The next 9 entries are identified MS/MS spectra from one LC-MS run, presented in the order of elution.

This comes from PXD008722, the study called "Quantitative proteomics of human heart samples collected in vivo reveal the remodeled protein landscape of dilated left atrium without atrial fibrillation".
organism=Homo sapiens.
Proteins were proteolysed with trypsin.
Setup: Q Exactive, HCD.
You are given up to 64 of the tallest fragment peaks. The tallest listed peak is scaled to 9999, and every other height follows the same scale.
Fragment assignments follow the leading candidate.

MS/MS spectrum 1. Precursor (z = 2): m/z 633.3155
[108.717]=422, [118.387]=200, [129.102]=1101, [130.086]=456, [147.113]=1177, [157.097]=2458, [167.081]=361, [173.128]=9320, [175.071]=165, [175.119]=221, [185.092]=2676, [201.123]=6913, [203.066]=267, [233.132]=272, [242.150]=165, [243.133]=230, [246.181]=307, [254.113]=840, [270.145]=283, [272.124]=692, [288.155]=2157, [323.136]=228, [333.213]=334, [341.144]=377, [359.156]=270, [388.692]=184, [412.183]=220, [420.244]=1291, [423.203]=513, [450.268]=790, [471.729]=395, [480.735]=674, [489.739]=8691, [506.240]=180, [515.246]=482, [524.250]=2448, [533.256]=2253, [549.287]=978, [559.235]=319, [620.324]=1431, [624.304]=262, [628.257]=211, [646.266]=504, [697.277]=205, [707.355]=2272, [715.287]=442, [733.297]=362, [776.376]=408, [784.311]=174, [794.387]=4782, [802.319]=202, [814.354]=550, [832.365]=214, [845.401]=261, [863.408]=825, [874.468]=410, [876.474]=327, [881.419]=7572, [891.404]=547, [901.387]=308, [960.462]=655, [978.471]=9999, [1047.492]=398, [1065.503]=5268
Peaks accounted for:
y1-H2O	129.102
y1-NH3	130.086
y1	147.113
internal-SP-CO	157.097
internal-SP-H2O	167.081
a2	173.128
internal-SS	175.071
internal-SP	185.092
b2	201.123
y2	246.181
internal-SPS-H2O	254.113
b3-H2O	270.145
internal-SPS	272.124
b3	288.155
y3	333.213
internal-SPSS	359.156
y8-H2O^2+	388.692
y4	420.244
y10-H2O^2+	480.735
y10^2+	489.739
y11-H2O^2+	524.250
y11^2+	533.256
y5	549.287
internal-PSSSAE	559.235
y6	620.324
precursor-H2O^2+	624.304
y7	707.355
y8-H2O	776.376
y8	794.387
y9-H2O	863.408
y9	881.419
y10-H2O	960.462
y10	978.471
y11-H2O	1047.492
y11	1065.503
Interpretation: SLSPSSSAESSVK (confidence 0.99)
Monoisotopic mass: 1264.6147 Da
Explained intensity: 89%
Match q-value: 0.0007
Order not fixed by the main ion series: S1-L2

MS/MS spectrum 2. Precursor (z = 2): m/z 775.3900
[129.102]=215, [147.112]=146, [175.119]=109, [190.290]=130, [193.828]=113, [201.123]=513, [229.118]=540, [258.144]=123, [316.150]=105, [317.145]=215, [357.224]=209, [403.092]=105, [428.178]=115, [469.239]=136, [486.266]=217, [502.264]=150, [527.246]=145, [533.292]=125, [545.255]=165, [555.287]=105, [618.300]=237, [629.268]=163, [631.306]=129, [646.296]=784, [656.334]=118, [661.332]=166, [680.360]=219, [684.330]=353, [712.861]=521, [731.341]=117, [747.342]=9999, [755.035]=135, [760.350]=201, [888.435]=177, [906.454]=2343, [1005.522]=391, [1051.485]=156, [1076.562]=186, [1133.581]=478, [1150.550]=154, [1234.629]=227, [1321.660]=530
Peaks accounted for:
y1-H2O	129.102
y1	147.112
a2	201.123
b2	229.118
y2-H2O	258.144
b3	316.150
internal-STGA	317.145
internal-PEFK	502.264
b6-H2O	527.246
y4	533.292
b6	545.255
internal-PEFKE	631.306
y12^2+	661.332
y5	680.360
internal-PEFKEE	760.350
y7	906.454
y8	1005.522
y9	1076.562
y10	1133.581
y11	1234.629
y12	1321.660
Interpretation: VESTGAVPEFKEEK (confidence 0.99)
Monoisotopic mass: 1548.7672 Da
Explained intensity: 34%
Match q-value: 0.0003
Order not fixed by the main ion series: V1-E2, P8-E9, K11-E13

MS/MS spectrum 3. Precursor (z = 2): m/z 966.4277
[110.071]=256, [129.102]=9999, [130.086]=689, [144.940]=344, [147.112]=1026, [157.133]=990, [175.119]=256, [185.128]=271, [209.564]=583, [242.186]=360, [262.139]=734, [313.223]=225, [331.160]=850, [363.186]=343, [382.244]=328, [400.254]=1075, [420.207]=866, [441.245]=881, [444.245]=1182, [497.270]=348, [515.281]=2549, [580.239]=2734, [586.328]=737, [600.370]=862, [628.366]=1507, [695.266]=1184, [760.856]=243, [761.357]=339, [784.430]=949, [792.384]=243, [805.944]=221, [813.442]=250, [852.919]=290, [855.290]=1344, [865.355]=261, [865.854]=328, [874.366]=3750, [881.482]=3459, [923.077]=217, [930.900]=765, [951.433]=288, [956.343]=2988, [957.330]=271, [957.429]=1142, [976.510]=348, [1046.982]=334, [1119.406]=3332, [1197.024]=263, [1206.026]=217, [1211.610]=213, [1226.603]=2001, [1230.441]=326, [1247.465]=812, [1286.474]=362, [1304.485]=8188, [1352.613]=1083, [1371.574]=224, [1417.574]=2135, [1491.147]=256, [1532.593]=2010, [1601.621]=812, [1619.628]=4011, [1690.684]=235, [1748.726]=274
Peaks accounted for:
y1-H2O	129.102
y1-NH3	130.086
y1	147.112
a2	157.133
b2	185.128
internal-LK	242.186
y2	262.139
b3	313.223
internal-KSD	331.160
y3	363.186
b4-H2O	382.244
b4	400.254
y4	420.207
internal-LKSD	444.245
b5-H2O	497.270
b5	515.281
y5	580.239
a6	600.370
b6	628.366
y6	695.266
b8	813.442
y7	855.290
y15-H2O^2+	865.355
y15-NH3^2+	865.854
y15^2+	874.366
y16^2+	930.900
y8	956.343
precursor-H2O^2+	957.429
b9	976.510
y9	1119.406
y10-NH3	1230.441
y10	1247.465
y11-H2O	1286.474
y11	1304.485
b12	1352.613
y12	1417.574
y13	1532.593
y14-H2O	1601.621
y14	1619.628
Interpretation: ALKSDIGQYTC(cam)DC(cam)GTDK (confidence 0.99)
Monoisotopic mass: 1930.8401 Da
Explained intensity: 82%
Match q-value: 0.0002
Order not fixed by the main ion series: none

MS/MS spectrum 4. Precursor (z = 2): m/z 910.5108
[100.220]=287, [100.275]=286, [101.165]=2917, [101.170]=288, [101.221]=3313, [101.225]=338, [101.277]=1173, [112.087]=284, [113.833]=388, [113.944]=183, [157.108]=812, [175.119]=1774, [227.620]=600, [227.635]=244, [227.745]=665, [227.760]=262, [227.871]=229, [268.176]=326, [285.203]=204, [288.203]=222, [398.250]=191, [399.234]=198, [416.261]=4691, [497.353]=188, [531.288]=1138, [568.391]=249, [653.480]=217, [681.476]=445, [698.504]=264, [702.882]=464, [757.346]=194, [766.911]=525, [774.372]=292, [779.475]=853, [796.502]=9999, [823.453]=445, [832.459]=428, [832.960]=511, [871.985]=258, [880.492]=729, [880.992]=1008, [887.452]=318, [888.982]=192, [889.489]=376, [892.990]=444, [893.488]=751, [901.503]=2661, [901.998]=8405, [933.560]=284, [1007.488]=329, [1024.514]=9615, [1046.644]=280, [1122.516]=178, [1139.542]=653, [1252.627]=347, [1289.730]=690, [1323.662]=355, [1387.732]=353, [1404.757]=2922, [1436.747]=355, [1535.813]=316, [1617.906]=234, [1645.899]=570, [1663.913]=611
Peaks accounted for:
immonium R-NH3	112.087
y1-H2O	157.108
y1	175.119
b2-NH3	268.176
b2	285.203
y2	288.203
y3-H2O	398.250
y3-NH3	399.234
y3	416.261
b4	497.353
y4	531.288
b5	568.391
a6	653.480
b6	681.476
b12^2+	702.882
y6-NH3	757.346
b13^2+	766.911
y6	774.372
b7-NH3	779.475
b7	796.502
b14^2+	823.453
y14^2+	832.459
y14^2+ iso1	832.960
y7	887.452
precursor-H2O^2+	901.503
precursor-NH3^2+	901.998
b8	933.560
y8-NH3	1007.488
y8	1024.514
b9	1046.644
y9-NH3	1122.516
y9	1139.542
y10	1252.627
b11	1289.730
y11	1323.662
b12-NH3	1387.732
b12	1404.757
y12	1436.747
y13	1535.813
a14	1617.906
b14	1645.899
y14	1663.913
Interpretation: RKVLAIDHLNEDQLR (confidence 0.99)
Monoisotopic mass: 1819.0064 Da
Explained intensity: 78%
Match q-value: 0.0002
Order not fixed by the main ion series: N10-E11

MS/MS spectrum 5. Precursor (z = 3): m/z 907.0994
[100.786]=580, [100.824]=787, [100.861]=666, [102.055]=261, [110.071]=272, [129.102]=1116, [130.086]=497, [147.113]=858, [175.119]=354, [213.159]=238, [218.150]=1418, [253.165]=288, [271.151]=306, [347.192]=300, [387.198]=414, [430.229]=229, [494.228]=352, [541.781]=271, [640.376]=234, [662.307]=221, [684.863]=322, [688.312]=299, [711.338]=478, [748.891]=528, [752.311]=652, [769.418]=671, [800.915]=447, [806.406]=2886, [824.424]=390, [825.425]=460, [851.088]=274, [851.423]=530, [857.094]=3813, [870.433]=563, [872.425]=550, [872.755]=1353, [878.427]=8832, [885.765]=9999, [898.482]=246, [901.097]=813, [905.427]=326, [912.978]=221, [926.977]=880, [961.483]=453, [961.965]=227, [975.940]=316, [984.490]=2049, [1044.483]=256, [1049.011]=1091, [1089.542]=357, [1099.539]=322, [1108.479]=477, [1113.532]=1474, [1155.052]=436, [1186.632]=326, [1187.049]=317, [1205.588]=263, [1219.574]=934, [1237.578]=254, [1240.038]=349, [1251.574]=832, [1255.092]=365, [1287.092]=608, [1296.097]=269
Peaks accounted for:
immonium E	102.055
y1-H2O	129.102
y1-NH3	130.086
y1	147.113
y2	218.150
b2-NH3	253.165
y3	347.192
y4-CH4SO	430.229
y4	494.228
b5	640.376
b11^2+	684.863
y6-CH4SO	688.312
b12^2+	748.891
y6	752.311
b6	769.418
b13^2+	806.406
b14^2+	870.433
precursor-CH4SO^3+	885.765
precursor-H2O^3+	901.097
b15^2+	926.977
y16^2+	975.940
b16^2+	984.490
y9-CH4SO	1044.483
b17^2+	1049.011
y9	1108.479
b18^2+	1113.532
b19^2+	1187.049
b20^2+	1251.574
b21^2+	1287.092
Interpretation: LRQLEEERNSLQDQLDEEM(ox)EAK (confidence 0.99)
Monoisotopic mass: 2718.2767 Da
Explained intensity: 53%
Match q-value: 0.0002
Order not fixed by the main ion series: L1-E5, E7-L11

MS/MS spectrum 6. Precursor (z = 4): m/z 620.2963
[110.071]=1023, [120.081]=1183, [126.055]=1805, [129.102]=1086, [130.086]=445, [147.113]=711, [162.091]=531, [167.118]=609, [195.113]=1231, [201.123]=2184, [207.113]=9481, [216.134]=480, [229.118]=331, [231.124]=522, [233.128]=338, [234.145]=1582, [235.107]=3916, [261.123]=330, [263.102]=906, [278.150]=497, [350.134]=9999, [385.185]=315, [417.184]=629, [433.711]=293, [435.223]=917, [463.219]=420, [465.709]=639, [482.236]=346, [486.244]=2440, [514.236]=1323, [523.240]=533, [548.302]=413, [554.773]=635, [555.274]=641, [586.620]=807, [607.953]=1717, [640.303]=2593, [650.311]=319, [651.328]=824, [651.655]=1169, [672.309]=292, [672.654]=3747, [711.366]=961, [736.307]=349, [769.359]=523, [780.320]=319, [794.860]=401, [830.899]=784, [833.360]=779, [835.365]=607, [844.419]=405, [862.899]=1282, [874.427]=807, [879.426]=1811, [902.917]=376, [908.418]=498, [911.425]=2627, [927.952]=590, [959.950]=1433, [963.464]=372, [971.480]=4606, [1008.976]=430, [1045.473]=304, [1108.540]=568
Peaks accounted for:
immonium H	110.071
immonium F	120.081
y1-H2O	129.102
y1-NH3	130.086
y1	147.113
internal-PP-CO	167.118
internal-PP	195.113
internal-SI	201.123
a2	207.113
y2-H2O	216.134
internal-DI	229.118
internal-PY-CO	233.128
y2	234.145
b2	235.107
internal-PY	261.123
internal-FD	263.102
b3	350.134
a4	435.223
b4	463.219
y8^2+	486.244
y5	548.302
y9^2+	554.773
y9^2+ iso1	555.274
y15^3+	607.953
y16^3+	640.303
y17^3+	672.654
y6	711.366
y14-CH4SO^2+	830.899
y14^2+	862.899
y7	874.427
y15-CH4SO^2+	879.426
y15-NH3^2+	902.917
y15^2+	911.425
y16-CH4SO^2+	927.952
y16^2+	959.950
y8	971.480
y9	1108.540
Interpretation: SFDIPPPPM(ox)DEKHPYYNSISK (confidence 0.99)
Monoisotopic mass: 2477.1573 Da
Explained intensity: 80%
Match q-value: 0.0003
Order not fixed by the main ion series: S1-F2, P8-K12, N17-I19

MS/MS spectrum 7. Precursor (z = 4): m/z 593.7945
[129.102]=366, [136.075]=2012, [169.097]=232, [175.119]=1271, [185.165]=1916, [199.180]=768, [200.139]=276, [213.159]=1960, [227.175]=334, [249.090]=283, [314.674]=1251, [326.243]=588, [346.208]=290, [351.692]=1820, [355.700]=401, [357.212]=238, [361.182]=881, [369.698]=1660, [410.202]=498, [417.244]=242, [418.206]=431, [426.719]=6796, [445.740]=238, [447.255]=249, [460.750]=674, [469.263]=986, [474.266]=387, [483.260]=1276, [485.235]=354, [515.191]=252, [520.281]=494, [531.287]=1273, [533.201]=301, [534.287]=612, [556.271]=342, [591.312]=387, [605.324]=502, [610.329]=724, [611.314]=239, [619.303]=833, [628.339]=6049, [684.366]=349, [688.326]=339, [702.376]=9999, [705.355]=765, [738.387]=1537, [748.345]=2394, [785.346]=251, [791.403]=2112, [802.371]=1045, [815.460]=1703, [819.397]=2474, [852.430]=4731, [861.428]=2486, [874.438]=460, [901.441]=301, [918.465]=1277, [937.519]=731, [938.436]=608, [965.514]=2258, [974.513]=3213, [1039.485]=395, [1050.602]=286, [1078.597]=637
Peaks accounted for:
immonium Y	136.075
y1	175.119
y6^2+	314.674
b3	357.212
y3	361.182
b7^2+	410.202
y4	474.266
y5	531.287
b5	591.312
y6-H2O	610.329
y6-NH3	611.314
y6	628.339
b6-NH3	688.326
b6	705.355
y7	791.403
b7-NH3	802.371
b7	819.397
y8-CH4SO	874.438
b8-NH3	901.441
b8	918.465
y8	938.436
y9	1039.485
Interpretation: KDLYANNVLSGGTTM(ox)YPGIADR (confidence 0.99)
Monoisotopic mass: 2371.1478 Da
Explained intensity: 31%
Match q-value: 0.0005
Order not fixed by the main ion series: K1-L3, Y4-A5, L9-T13, A20-D21

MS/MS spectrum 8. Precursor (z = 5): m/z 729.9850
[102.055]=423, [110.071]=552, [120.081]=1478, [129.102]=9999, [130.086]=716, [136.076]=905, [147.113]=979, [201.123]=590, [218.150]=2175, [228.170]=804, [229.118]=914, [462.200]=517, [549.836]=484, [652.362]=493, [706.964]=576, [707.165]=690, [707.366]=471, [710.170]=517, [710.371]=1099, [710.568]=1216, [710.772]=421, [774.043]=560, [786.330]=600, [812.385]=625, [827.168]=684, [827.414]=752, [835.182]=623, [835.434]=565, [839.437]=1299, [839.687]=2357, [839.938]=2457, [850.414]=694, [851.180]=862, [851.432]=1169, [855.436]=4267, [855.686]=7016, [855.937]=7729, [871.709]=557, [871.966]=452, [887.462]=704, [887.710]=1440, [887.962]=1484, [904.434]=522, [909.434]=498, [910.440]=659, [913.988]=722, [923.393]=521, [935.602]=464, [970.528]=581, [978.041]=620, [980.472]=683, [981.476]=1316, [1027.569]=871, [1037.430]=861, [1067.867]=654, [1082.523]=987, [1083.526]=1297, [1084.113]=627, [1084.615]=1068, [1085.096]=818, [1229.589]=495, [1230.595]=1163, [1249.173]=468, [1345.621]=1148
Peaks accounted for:
immonium E	102.055
immonium H	110.071
y1-H2O	129.102
y1-NH3	130.086
immonium Y	136.076
y1	147.113
y2-NH3	201.123
y2	218.150
b2	228.170
y7^2+	462.200
b9^2+	549.836
b16^3+	652.362
y29^5+	710.170
y29^5+ iso1	710.371
y29^5+ iso2	710.568
y29^5+ iso3	710.772
y19^3+	774.043
y6	786.330
y20^3+	812.385
y22^3+	904.434
y7	923.393
b8	935.602
b16^2+	978.041
b17^2+	1027.569
y8	1037.430
b18^2+	1084.113
b18^2+ iso1	1084.615
Interpretation: VKLERPVIYIDQTRENVLVETLNHEM(ox)YEAK (confidence 0.90)
Monoisotopic mass: 3644.8872 Da
Explained intensity: 37%
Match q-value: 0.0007
Order not fixed by the main ion series: L3-I8, Q12-N16, V19-L22, E25-E28

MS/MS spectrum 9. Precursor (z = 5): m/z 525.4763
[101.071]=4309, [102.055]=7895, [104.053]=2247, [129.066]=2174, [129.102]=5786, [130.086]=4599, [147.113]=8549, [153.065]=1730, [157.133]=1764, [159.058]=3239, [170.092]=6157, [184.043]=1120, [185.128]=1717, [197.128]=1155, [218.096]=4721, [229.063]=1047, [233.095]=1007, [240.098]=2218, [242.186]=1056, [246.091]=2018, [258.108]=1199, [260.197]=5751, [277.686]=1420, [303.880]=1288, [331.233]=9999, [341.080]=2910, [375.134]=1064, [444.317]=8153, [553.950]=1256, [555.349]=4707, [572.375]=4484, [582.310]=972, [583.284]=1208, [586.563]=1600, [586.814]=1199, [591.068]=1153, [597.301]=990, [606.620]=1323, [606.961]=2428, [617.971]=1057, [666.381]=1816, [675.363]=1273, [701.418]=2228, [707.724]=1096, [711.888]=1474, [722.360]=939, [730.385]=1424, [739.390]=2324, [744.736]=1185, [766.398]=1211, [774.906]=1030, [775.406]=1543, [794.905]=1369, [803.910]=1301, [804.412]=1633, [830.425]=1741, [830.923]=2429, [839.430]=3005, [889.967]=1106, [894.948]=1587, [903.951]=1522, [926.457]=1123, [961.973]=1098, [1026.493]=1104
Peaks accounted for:
immonium Q	101.071
immonium E	102.055
immonium M	104.053
y1-H2O	129.102
y1-NH3	130.086
y1	147.113
internal-IA-CO	157.133
internal-IA	185.128
a2	218.096
b2-NH3	229.063
internal-EQ-H2O	240.098
y2-H2O	242.186
b2	246.091
internal-EQ	258.108
y2	260.197
y3	331.233
b3	375.134
y4	444.317
y5-NH3	555.349
y5	572.375
b15^3+	617.971
y6	701.418
y18^3+	707.724
y12^2+	711.888
b13^2+	804.412
y15^2+	889.967
b15^2+	926.457
b16^2+	961.973
b17^2+	1026.493
Interpretation: NMEQTIKDLQHRLDEAEQIALK (confidence 0.99)
Monoisotopic mass: 2622.3435 Da
Explained intensity: 61%
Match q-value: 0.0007
Order not fixed by the main ion series: N1-M2, T5-K7, D8-Q10, H11-L13, D14-E15